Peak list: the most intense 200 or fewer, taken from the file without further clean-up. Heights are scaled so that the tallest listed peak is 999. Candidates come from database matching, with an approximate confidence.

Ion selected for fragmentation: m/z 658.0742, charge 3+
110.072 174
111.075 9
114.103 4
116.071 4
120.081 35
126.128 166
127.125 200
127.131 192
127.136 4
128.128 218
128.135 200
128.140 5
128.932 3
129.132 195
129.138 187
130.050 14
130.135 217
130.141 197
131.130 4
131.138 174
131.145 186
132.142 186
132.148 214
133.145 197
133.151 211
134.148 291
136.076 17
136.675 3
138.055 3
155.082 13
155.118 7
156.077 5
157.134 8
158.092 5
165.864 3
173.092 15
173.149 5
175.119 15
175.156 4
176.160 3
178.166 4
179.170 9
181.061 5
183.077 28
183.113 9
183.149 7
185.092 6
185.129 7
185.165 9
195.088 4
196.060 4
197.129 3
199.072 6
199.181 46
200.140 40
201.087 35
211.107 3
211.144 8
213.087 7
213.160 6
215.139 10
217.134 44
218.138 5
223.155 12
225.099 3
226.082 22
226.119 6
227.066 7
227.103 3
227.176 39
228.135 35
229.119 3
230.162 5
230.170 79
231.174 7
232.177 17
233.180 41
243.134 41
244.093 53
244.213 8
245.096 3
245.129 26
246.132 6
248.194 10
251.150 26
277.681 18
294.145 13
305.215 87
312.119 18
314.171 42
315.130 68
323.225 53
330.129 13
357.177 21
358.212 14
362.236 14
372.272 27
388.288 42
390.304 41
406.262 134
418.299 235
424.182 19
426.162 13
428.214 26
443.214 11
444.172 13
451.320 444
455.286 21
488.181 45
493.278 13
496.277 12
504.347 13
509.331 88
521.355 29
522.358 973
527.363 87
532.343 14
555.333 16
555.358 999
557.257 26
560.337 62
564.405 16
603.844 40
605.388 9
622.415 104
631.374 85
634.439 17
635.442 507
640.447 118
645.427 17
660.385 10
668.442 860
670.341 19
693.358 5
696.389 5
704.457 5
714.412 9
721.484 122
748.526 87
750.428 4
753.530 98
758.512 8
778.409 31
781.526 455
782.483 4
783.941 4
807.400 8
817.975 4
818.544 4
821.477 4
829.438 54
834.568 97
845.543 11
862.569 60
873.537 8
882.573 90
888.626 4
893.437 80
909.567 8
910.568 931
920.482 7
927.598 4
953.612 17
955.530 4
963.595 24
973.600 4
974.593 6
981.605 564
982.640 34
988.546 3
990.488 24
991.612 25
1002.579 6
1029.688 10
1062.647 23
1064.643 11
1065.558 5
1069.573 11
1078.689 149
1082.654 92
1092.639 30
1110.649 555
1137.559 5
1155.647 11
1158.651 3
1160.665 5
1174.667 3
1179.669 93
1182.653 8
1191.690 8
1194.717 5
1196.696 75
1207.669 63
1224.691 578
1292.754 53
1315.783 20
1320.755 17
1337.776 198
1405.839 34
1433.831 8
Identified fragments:
ion	m/z
y1 +K[TMTpro]	451.320
y2 +A	522.358
y3 +I	635.442
y4 +L	748.526
y5 +N	862.569
y6 +E	991.612
y7 +A	1062.647
y8 +E	1191.690
b1 +[TMTpro]-I	418.299
b2 +H	555.358
b3 +L	668.442
b4 +L	781.526
b5 +E	910.568
b6 +A	981.605
b7 +E	1110.649
b8 +N	1224.691
b9 +L	1337.776
y2-H2O	504.347
y5-NH3	845.543
y6-H2O	973.600
y6-NH3	974.593
y8-NH3	1174.667
b6-H2O	963.595
b7-H2O	1092.639
b8-NH3	1207.669
b8-H2O++	603.844
b9-NH3	1320.755
b9-H2O++	660.385
b10-NH3	1433.831
a1	390.304
a2	527.363
a3	640.447
a4	753.530
a5	882.573
a6	953.612
a7	1082.654
a8	1196.696
int IA-CO	157.134
int EA-CO	173.092
int EA-H2O	183.077
int IA	185.129
int LL-CO	199.181
int NL-CO	200.140
int EA	201.087
int LE-CO	215.139
int HL-CO	223.155
int EN-H2O	226.082
int LL	227.176
int NL	228.135
int LE	243.134
int EN	244.093
int HL	251.150
int EAE-H2O	312.119
int LEA	314.171
int AEN	315.130
int EAE	330.129
int ENL	357.177
int AENL	428.214
int LEAE	443.214
int EAEN	444.172
int HLLE	493.278
imm H	110.072
cleaved tag	305.215
reporter ion	126.128
reporter ion	127.125
reporter ion	127.131
reporter ion	127.136
reporter ion	128.128
reporter ion	128.135
reporter ion	128.140
reporter ion	129.132
reporter ion	129.138
reporter ion	130.135
reporter ion	130.141
reporter ion	131.138
reporter ion	131.145
reporter ion	132.142
reporter ion	132.148
reporter ion	133.145
reporter ion	133.151
reporter ion	134.148
imm H isotope	111.075
int EN isotope	245.096
First choice: [TMTpro]-IHLLEAENLIAK[TMTpro]
Assignment confidence: 99%
Modified residues: a TMTpro tag on the N-terminus and a TMTpro tag on K12
Error: -0.3 ppm
Share of listed intensity explained: 84%
Bond coverage: 11 of 11
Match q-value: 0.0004
Neutral mass: 1971.201 Da

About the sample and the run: Sample organism: Python bivittatus. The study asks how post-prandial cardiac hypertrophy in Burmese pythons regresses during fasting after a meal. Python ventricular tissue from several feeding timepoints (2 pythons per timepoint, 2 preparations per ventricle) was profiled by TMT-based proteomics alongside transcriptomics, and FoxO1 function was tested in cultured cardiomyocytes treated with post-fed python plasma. Recorded for this sample: material: heart ventricle tissue; mixed: pooled feeding timepoints (TMT multiplex). The sample was digested using trypsin. The instrument used was Q Exactive HF-X. Fragment peaks have been charge-reduced to 1+ wherever their charge could be determined.